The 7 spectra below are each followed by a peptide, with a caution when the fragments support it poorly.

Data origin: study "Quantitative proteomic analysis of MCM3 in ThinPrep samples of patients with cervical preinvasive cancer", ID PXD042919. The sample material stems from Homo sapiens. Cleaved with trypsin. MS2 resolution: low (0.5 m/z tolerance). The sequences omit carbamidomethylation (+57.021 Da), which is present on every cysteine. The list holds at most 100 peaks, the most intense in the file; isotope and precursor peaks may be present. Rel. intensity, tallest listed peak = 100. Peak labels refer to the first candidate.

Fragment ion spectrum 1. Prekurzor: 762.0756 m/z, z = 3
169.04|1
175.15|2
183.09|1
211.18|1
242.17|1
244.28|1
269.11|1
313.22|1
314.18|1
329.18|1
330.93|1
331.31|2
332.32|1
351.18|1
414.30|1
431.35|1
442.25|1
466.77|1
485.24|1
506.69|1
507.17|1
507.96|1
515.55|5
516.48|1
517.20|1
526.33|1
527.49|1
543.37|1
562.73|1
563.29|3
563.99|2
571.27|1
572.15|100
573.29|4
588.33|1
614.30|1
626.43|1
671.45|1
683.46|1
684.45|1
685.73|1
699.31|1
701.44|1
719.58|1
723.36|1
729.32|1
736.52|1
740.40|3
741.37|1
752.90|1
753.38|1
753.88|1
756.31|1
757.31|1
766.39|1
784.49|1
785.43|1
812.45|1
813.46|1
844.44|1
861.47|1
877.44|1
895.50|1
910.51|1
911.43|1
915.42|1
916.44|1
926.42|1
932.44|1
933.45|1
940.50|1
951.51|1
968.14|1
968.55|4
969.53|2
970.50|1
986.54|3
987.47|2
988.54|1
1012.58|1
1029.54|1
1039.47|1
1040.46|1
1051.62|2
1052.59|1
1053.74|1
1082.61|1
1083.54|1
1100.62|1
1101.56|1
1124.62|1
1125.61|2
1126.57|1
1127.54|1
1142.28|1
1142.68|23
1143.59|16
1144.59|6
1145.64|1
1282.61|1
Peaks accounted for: no ion series assigned
Hits: unassigned

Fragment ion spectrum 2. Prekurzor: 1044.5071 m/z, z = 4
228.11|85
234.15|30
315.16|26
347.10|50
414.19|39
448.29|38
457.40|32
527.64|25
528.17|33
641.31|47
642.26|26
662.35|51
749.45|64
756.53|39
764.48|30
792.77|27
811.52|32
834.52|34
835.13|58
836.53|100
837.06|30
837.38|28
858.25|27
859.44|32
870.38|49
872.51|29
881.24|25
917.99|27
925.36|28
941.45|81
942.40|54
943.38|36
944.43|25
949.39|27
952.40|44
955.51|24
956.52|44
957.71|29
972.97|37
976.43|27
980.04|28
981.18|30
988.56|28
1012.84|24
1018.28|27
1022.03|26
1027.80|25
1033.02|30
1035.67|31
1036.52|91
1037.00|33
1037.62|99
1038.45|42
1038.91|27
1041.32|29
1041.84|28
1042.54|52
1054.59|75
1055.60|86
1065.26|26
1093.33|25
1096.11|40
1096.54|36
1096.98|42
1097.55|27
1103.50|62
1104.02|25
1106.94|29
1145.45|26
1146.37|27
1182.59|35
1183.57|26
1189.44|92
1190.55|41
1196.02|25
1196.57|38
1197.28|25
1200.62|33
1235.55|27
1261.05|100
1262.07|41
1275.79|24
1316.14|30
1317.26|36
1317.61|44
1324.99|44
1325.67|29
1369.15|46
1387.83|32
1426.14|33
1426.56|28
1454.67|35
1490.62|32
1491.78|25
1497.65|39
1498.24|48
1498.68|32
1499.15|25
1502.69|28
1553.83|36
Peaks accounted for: no ion series assigned
Hits: unidentified

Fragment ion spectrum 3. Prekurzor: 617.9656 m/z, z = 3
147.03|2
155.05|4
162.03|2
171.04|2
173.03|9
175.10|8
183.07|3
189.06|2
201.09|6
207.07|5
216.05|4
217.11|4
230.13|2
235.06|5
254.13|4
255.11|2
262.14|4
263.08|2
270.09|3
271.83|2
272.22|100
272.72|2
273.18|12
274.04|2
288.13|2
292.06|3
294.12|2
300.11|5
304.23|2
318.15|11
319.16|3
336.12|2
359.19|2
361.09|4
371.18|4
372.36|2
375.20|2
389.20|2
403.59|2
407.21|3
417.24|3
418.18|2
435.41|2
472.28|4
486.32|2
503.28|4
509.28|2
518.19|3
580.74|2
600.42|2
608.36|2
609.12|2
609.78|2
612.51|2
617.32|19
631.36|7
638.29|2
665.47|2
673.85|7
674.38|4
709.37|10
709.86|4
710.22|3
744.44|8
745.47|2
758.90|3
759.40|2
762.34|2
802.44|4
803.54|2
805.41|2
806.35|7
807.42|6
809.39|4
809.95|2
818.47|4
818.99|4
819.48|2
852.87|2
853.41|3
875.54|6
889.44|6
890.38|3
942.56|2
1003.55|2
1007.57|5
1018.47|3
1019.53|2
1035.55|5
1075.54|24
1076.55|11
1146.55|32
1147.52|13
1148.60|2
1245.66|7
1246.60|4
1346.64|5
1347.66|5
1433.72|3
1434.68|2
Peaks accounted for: 189.06 is y2 | 318.15 is y3 | 375.20 is y4 | 1346.64 is y13 | 235.06 is b2 | 336.12 is b3 | 407.21 is b4 | 1035.55 is b10 | 518.19 is b10²⁺ | 217.11 is b2-H2O | 389.20 is b4-H2O | 207.07 is a2
Hits:
1. AYTAVEGDEVSLLEGEAV | 90%
Formula: C80H126N18O32; Calculated monoisotopic mass: 1850.8786 Da; Share of listed intensity explained: 9%

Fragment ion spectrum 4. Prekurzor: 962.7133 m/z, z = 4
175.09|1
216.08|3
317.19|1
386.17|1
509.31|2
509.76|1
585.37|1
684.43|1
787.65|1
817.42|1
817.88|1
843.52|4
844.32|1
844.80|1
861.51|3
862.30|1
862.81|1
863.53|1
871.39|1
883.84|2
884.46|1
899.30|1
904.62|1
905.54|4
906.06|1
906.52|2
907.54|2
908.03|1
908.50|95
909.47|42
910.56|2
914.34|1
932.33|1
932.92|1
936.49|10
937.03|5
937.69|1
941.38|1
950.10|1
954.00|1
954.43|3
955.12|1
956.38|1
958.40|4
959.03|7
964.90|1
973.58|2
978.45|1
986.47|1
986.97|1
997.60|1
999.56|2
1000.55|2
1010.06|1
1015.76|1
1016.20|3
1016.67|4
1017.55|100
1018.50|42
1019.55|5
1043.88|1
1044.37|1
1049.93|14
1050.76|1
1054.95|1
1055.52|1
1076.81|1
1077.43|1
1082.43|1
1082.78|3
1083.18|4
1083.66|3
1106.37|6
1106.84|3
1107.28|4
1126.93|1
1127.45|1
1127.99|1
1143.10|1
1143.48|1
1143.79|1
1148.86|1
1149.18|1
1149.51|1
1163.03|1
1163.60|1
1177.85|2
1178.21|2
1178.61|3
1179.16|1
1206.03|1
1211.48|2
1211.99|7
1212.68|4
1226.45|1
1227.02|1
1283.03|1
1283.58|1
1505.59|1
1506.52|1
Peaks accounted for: 999.56 is y10 | 1082.78 is y31³⁺ | 1106.37 is y32³⁺ | 1178.21 is y34³⁺ | 216.08 is b2 | 843.52 is b9-NH3 | 861.51 is b18-H2O²⁺ | 1049.93 is y30³⁺ or b30-H2O³⁺ | 958.40 is p-H2O⁴⁺ | 844.32 is b9-NH3 M+1
Hits:
1. SQTSQAVTGGHTQIQAGSHTE[+14.0157]TVEQDRSQTVSHGGAR | 10%
2. SQTSQAVTGGHTQIQAGSHTETVE[+14.0157]QDRSQTVSHGGAR | 10%
3. SQTSQAVTGGHTQIQAGSHTETVEQDR[+14.0157]SQTVSHGGAR | 10%
4. none of these | 70%

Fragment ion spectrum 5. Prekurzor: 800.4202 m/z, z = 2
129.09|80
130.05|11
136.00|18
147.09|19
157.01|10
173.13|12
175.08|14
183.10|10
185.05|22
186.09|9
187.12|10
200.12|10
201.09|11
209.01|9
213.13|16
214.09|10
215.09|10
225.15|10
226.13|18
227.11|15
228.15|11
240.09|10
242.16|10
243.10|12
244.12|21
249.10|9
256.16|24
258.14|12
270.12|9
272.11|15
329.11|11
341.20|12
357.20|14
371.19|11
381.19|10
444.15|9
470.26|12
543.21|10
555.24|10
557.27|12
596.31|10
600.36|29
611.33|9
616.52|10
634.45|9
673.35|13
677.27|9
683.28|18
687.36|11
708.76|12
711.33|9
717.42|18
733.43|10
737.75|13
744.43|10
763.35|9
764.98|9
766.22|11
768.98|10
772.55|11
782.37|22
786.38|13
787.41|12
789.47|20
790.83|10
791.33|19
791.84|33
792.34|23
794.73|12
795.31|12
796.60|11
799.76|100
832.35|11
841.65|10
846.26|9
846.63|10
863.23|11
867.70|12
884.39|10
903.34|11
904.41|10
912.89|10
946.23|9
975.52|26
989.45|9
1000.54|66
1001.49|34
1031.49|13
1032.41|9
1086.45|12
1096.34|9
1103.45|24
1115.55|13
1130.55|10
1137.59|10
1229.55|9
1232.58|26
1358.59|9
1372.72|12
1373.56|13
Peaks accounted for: 175.08 is y1 | 733.43 is y6 | 846.63 is y7 | 903.34 is y8 | 1000.54 is y9 | 1115.55 is y10 | 1372.72 is y12 | 357.20 is b3 | 600.36 is b5 | 157.01 is y1-H2O | 244.12 is y2-H2O | 200.12 is a2 | 329.11 is a3 | 791.84 is p-H2O²⁺ | 1001.49 is y9 M+1
Hits:
1. KVEQDPGLLQE[+14.0157]SSR | 80%
2. none of these | 20%

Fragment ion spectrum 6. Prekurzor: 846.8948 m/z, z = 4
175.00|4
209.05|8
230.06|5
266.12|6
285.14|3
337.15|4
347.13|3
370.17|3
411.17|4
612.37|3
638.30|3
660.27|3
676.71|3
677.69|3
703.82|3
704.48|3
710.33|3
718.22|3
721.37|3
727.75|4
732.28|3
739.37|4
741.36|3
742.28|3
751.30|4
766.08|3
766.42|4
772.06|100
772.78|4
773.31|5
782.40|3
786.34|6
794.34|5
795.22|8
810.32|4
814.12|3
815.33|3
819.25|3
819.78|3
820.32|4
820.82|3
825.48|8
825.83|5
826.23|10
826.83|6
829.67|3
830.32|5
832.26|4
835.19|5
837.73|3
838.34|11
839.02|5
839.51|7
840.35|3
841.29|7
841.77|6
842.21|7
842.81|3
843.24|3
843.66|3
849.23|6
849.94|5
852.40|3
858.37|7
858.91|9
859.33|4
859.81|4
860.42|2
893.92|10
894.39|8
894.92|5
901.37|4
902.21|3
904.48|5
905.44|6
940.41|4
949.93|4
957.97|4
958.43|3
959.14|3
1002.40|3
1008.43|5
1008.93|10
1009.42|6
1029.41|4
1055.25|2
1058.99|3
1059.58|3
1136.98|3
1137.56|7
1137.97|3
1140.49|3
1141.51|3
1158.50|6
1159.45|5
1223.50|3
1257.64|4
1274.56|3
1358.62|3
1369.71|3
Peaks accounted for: 347.13 is y3 | 612.37 is y5 | 786.34 is y7 | 901.37 is y8 | 1029.41 is y9 | 1158.50 is y10 | 1257.64 is y11 | 1358.62 is y12 | 893.92 is y17²⁺ | 1008.93 is y19²⁺ | 209.05 is b2 | 337.15 is b3 | 638.30 is b6 | 739.37 is b7 | 838.34 is b8 | 1369.71 is b14 | 826.23 is b17-H2O²⁺ | 902.21 is y8 M+1 | 1159.45 is y10 M+1
Hits:
1. AHQTGE[+14.0157]TVTGSGTQTQAGATQTVEQDSSHQTGR[+14.0157] | 70%
2. AHQTGE[+14.0157]TVTGSGTQTQAGATQTVEQD[+14.0157]SSHQTGR | 15%
3. none of these | 15%

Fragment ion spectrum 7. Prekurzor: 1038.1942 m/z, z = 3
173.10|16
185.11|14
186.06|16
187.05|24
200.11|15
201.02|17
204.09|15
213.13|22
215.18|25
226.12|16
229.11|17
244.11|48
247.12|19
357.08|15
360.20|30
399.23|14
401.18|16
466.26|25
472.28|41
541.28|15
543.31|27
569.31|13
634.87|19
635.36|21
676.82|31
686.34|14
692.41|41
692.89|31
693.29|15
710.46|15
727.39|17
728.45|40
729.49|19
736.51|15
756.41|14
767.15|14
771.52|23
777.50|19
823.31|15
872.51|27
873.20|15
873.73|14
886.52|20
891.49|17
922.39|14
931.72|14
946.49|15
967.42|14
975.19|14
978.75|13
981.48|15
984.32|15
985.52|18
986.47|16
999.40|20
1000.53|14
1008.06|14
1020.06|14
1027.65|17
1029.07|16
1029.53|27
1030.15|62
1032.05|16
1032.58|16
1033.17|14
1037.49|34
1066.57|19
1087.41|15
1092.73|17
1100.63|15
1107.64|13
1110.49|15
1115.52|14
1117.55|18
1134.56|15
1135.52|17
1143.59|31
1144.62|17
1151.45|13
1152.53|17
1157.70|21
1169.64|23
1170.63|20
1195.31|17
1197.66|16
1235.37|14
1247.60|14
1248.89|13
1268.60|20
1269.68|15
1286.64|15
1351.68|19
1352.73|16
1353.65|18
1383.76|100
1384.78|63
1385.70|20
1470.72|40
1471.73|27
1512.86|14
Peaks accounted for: 244.11 is y2 | 472.28 is y4 | 543.31 is y5 | 686.34 is y6 | 886.52 is y8 | 1100.63 is y10 | 1157.70 is y11 | 1286.64 is y12 | 1383.76 is y13 | 692.41 is y13²⁺ | 1470.72 is y14 | 1087.41 is y21²⁺ | 1135.52 is y22²⁺ | 728.45 is b7 | 1169.64 is b11 | 978.75 is b19²⁺ | 247.12 is b2-H2O | 360.20 is b3-H2O | 710.46 is b7-H2O | 756.41 is b15-H2O²⁺ | 1268.60 is b12 or y12-H2O | 729.49 is b7 M+1 | 1170.63 is b11 M+1 | 1384.78 is y13 M+1 | 1471.73 is y14 M+1
Hits:
1. YTLPPGVDPTQVSSSLSPEGTLTVE[+14.0157]APMPK | 75%
2. YTLPPGVDPTQVSSSLSPE[+14.0157]GTLTVEAPMPK | 10%
3. none of these | 15%